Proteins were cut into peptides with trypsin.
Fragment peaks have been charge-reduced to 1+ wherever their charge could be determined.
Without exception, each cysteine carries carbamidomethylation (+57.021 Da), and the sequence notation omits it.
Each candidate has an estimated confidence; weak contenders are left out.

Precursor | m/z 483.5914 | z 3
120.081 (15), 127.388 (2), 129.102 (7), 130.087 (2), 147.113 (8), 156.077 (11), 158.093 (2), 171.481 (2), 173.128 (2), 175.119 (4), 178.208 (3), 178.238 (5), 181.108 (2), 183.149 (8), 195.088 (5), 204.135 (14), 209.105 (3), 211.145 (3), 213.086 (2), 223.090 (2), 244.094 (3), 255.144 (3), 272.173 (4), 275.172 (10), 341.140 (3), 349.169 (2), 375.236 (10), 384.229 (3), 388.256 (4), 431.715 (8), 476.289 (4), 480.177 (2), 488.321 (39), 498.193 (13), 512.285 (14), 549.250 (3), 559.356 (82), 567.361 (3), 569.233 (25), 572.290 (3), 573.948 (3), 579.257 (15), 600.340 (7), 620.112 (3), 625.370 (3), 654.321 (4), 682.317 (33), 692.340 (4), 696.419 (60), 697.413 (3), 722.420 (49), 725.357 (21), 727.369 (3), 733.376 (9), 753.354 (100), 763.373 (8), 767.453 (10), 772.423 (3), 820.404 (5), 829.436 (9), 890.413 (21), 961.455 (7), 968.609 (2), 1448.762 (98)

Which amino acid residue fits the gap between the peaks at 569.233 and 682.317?
Gap: 113.084 | Match: leucine or isoleucine (L/I) | Residue mass: 113.084

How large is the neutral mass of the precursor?
1447.752 Da, found by subtracting 1.00728 from the m/z and multiplying the difference by 3.

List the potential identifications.
(pyro)-QRDDALAHALSLR (99%)

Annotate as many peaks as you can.
158.093 [y1-NH3] | 175.119 [y1] | 181.108 [int. AH-CO] | 209.105 [int. AH] | 375.236 [y3] | 384.229 [y7++] | 476.289 [y9++] | 480.177 [b4-H2O] | 488.321 [y4] | 498.193 [b4] | 559.356 [y5] | 569.233 [b5] | 572.290 [b11-H2O++] | 654.321 [a6] | 682.317 [b6] | 696.419 [y6] | 725.357 [a7] | 753.354 [b7] | 767.453 [y7] | 890.413 [b8] | 961.455 [b9] | 1448.762 [precursor]

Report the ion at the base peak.
The annotation at m/z 753.354 is b7, which stands for the first 7 residues (QRDDALA), charge 1+.

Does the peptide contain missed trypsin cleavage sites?
1: after R2.